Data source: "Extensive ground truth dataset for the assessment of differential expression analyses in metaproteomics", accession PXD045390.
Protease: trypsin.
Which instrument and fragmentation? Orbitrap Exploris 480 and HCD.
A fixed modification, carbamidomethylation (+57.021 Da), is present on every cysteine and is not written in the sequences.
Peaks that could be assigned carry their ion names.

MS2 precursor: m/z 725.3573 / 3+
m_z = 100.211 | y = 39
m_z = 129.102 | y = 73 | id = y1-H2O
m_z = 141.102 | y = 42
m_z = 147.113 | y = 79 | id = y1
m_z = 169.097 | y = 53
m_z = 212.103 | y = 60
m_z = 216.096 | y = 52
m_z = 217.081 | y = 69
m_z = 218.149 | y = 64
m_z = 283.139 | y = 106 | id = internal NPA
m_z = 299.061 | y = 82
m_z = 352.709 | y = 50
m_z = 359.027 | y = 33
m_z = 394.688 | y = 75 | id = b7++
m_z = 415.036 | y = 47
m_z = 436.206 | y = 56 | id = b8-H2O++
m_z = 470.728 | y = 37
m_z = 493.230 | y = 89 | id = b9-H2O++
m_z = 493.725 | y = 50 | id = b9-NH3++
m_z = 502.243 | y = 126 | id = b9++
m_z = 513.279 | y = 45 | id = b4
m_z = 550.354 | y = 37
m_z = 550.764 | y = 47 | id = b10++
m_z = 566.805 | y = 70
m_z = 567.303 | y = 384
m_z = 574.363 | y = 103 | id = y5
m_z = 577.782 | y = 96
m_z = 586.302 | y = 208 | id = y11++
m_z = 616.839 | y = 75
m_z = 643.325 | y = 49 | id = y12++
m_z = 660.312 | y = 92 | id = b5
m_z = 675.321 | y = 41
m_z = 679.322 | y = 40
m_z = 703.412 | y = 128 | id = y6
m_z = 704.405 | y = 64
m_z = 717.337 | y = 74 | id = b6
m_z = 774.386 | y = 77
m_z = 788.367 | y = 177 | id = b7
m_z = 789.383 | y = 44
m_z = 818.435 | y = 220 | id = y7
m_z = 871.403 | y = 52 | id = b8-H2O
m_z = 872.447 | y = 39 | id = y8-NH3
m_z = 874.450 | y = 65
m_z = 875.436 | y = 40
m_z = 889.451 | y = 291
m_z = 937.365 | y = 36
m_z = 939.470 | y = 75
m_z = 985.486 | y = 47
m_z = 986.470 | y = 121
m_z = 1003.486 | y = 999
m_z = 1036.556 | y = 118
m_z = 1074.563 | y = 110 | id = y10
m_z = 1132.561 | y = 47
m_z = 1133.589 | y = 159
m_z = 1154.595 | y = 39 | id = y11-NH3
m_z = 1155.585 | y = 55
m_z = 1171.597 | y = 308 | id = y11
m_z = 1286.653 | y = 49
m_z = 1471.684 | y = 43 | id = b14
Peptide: NREIM(ox)GATNPANADEGTIRK (0.99)
Mods: oxidation on M5
Calculated mass: 2173.0546 Da
Mass error: -2.1 ppm
Bond coverage: 11 of 19
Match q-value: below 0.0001
Stretches of unproven order: N1-I4, A11-A13, G16-R19